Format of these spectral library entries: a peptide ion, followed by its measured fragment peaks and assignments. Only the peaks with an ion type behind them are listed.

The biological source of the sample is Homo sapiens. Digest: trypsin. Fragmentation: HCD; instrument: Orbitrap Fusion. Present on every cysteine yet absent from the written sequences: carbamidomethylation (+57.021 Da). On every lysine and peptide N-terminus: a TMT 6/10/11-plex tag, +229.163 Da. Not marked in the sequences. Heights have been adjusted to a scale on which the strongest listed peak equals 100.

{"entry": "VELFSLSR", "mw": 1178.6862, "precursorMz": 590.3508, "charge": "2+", "x": [120.080,158.092,175.119,230.170,245.124,301.241,329.237,458.281,571.364,718.435,722.417,805.463,851.459], "relInt": [38,15,44,100,15,13,13,27,24,19,13,27,16], "annotation": ["immonium F","y1-NH3+","y1+","cleaved tag","y2-NH3+","a1+","b1+","b2+","b3+","b4+","y6+","b5+","y7+"]}
P(correct): 0.99

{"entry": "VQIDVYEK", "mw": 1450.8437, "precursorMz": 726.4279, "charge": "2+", "x": [136.075,230.170,301.243,329.238,376.275,457.296,505.320,570.383,668.380,685.406,767.447,784.476,882.478,947.544,995.561,1076.576,1106.587,1123.616], "relInt": [9,100,19,24,30,25,12,6,17,36,16,12,12,6,8,8,5,10], "annotation": ["immonium Y","cleaved tag","a1+","b1+","y1+","b2+","y2+","b3+","y3+","b4+","y4+","b5+","y5+","b6+","y6+","b7+","y7-NH3+","y7+"]}
P(correct): 0.99

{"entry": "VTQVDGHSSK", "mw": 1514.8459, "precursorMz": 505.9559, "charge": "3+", "x": [230.170,301.244,329.240,376.274,430.283,463.309,499.952,550.339,558.343,772.438,829.463], "relInt": [91,25,19,38,36,43,17,100,39,45,40], "annotation": ["cleaved tag","a1+","b1+","y1+","b2+","y2+","precursor-H2O+++","y3+","b3+","b5+","b6+"]}
P(correct): 0.99

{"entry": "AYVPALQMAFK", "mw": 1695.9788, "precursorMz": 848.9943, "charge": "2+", "x": [120.081,169.097,230.170,273.211,282.180,301.206,376.275,410.240,436.273,464.269,523.342,535.341,541.278,563.336,594.381,725.423,731.429,844.510,853.477,966.554,972.572,1037.594,1134.649,1233.723,1396.788], "relInt": [6,10,65,17,5,50,22,10,21,100,21,20,5,57,19,18,12,7,11,8,9,9,46,6,5], "annotation": ["immonium F","internal-PA","cleaved tag","a1+","internal-PAL","b1+","y1+","internal-PALQ","a2+","b2+","y2+","a3+","internal-PALQM","b3+","y3+","y4+","b5+","b6+","y5+","y6+","b7+","y7+","y8+","y9+","y10+"]}
P(correct): 0.99

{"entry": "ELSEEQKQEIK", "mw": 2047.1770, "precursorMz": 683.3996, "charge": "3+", "x": [230.170,331.217,359.212,376.274,472.295,489.358,559.330,616.391,618.405,651.868,677.725,680.909,688.369,715.899,746.461,780.420,788.950,817.412,836.967,845.490], "relInt": [100,15,41,38,15,17,10,7,14,9,14,8,14,8,17,24,10,17,8,14], "annotation": ["cleaved tag","a1+","b1+","y1+","b2+","y2+","b3+","y6++","y3+","b7++","precursor-NH3+++","y7++","b4+","b8++","y4+","b9++","y9++","b5+","b10++","y10++"]}
P(correct): 0.99

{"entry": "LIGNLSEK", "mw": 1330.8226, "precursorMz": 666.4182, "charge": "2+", "x": [230.170,285.155,315.259,343.253,376.275,428.343,456.337,505.317,513.357,592.346,599.406,627.400,657.412,657.904,705.436,712.491,740.481,802.449,819.474,827.518,876.499,956.566,989.583], "relInt": [100,3,30,53,24,5,17,9,9,21,4,18,4,6,8,5,10,2,8,7,30,8,28], "annotation": ["cleaved tag","internal-IGN","a1+","b1+","y1+","a2+","b2+","y2+","b3+","y3+","a4+","b4+","precursor-H2O++","precursor-NH3++","y4+","a5+","b5+","y5-NH3+","y5+","b6+","y6+","b7+","y7+"]}
P(correct): 0.99